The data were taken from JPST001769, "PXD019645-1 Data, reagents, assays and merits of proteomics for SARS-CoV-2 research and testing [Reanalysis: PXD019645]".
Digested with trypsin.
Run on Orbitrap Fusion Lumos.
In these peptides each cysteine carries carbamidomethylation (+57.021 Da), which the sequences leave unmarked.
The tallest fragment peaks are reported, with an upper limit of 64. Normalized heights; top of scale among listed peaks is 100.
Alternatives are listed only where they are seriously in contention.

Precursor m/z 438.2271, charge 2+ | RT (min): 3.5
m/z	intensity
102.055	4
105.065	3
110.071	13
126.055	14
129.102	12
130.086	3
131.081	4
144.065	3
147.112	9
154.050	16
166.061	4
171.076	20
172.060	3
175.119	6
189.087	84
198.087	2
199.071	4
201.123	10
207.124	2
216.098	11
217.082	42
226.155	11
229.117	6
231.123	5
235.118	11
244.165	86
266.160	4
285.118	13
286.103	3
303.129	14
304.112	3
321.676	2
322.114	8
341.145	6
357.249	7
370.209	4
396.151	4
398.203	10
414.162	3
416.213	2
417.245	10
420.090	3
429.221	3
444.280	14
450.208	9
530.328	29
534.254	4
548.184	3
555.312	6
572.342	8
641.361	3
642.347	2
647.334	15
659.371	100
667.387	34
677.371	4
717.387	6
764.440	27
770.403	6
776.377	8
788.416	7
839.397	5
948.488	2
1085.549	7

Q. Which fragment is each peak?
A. 147.112 (y1); 244.165 (y2); 357.249 (y3); 444.280 (y4); 572.342 (y5); 659.371 (y6); 788.416 (y7); 217.082 (b2); 304.112 (b3); 129.102 (y1-H2O); 130.086 (y1-NH3); 226.155 (y2-H2O); 555.312 (y5-NH3); 641.361 (y6-H2O); 642.347 (y6-NH3); 321.676 (y6-NH3++); 770.403 (y7-H2O); 199.071 (b2-H2O); 286.103 (b3-H2O); 414.162 (b4-H2O); 189.087 (a2); 429.221 (precursor-H2O++); 198.087 (internal SQ-H2O); 201.123 (internal SL); 216.098 (internal SQ); 285.118 (internal SQS-H2O); 303.129 (internal SQS); 416.213 (internal SQSL); 102.055 (E immonium)

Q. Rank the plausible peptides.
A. SESQSLPK, high

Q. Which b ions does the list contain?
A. b2 and b3.